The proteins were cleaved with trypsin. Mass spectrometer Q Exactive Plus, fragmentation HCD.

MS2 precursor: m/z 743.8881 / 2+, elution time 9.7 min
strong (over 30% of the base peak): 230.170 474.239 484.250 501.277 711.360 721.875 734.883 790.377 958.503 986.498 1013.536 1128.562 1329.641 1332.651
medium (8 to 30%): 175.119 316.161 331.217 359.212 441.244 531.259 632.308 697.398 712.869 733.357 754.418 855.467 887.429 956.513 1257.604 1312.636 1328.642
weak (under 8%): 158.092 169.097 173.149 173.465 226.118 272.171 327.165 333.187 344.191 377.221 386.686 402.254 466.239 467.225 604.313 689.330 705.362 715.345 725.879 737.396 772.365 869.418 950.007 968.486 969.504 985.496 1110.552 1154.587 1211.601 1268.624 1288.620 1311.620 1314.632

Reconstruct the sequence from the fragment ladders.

Precursor m/z 743.8881 at 2+ works out to 1485.762 Da neutral mass.

y fragments, read from the C-terminus, starting with one water and one proton (19.018):
y1 175.119: +156.101 = R
y3 333.187: +158.068 = a gap that fits A + S, or G + T (order open)
y5 501.277: +168.090 = a gap that fits A + P (order open)
y7 697.398: +196.121 = a gap that fits P + V (order open)
y8 754.418: +57.020 = G
y9 855.467: +101.049 = T
y10 956.513: +101.046 = T
y11 1013.536: +57.023 = G
y12 1128.562: +115.026 = D
Subtract the last y ion from the whole peptide (MH+): 358.21 = E with the terminal +229.16

For the b series, read from the N-terminus and start from a proton (1.007):
b1 359.212: +358.205 = E with the terminal +229.16
b2 474.239: +115.027 = D
b3 531.259: +57.020 = G
b4 632.308: +101.049 = T
b5 733.357: +101.049 = T
b6 790.377: +57.020 = G
b7 887.429: +97.052 = P
b8 986.498: +99.069 = V
b10 1154.587: +168.089 = a gap that fits A + P (order open)
b11 1211.601: +57.014 = G
Step from the last b ion to MH+ less water: 257.16 = a gap that fits R + T (order open)

The complement of y 175.119 lies 101.06 from b 1211.601: T

Result: [+229.1629]-EDGTTGPV<168.089>GTR, incomplete where a mass is shown.

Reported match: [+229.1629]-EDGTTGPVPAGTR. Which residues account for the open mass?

168.089: PA, 168.090 by calculation
Total: 1485.763 Da calculated, 1485.762 Da from the precursor.

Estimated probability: 0.99
Labelled peaks: 158.092 [y1-NH3], 169.097 [int(PA)], 175.119 [y1], 226.118 [int(PAG)], 230.170 [cleaved tag], 316.161 [y3-NH3], 327.165 [int(PAGT)], 331.217 [a1], 333.187 [y3], 359.212 [b1], 474.239 [b2], 484.250 [y5-NH3], 501.277 [y5], 531.259 [b3], 604.313 [a4], 632.308 [b4], 697.398 [y7], 705.362 [a5], 715.345 [b5-H2O], 733.357 [b5], 734.883 [precursor-H2O++], 737.396 [y8-NH3], 754.418 [y8], 772.365 [b6-H2O], 790.377 [b6], 855.467 [y9], 869.418 [b7-H2O], 887.429 [b7], 956.513 [y10], 958.503 [a8], 968.486 [b8-H2O], 986.498 [b8], 1013.536 [y11], 1110.552 [y12-H2O], 1128.562 [y12], 1154.587 [b10], 1211.601 [b11]